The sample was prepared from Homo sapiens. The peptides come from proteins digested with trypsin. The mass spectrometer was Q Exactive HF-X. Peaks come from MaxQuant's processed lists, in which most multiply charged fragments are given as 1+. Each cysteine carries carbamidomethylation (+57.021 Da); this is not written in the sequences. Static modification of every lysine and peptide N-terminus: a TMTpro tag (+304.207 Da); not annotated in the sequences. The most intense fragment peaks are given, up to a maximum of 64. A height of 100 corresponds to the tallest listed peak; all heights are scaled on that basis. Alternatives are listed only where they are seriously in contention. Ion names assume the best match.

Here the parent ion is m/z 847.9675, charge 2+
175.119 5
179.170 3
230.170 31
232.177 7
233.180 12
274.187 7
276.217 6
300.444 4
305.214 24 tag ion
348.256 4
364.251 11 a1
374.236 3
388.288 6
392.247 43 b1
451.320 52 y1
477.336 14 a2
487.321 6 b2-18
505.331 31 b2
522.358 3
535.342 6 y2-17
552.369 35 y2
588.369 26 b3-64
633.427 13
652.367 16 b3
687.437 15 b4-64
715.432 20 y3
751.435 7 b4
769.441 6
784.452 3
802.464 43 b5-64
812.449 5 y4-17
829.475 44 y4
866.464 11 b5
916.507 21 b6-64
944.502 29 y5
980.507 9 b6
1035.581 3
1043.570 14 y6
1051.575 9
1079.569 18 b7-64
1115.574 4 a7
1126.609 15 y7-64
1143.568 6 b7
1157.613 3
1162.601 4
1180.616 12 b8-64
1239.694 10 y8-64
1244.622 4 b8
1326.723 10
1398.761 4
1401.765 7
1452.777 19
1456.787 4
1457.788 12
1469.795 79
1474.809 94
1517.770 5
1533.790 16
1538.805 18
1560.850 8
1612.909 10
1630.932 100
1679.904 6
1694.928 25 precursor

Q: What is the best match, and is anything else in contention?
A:
1. SLM(ox)VDNYTK	firm, 99%

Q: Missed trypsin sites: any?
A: There are none.

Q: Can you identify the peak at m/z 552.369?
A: m/z: 552.369 | Ion: y2 | Description: the last 2 residues (TK), charge 1+

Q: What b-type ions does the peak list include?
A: b1, b2, b3, b4, b5, b6, b7 and b8.